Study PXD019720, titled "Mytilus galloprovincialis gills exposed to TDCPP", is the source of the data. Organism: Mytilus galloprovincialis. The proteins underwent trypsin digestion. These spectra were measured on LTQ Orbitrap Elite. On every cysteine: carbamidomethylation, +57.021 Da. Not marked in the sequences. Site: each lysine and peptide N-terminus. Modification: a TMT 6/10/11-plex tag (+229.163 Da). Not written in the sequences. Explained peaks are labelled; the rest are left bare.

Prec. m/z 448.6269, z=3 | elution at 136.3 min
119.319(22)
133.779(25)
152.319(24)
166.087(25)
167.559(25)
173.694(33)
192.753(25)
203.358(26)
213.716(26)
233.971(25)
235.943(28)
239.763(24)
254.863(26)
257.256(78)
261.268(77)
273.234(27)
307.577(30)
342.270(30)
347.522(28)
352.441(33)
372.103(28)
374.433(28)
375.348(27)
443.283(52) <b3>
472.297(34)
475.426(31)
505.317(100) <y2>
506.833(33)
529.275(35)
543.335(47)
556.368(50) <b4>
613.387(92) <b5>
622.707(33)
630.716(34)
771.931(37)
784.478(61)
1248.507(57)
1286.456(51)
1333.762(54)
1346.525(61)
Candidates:
1. AAALGILEK: high
Modified residues: only the fixed ones | Precursor mass error: -0.1 ppm | Share of listed intensity explained: 19% | Precursor neutral mass: 1342.859 Da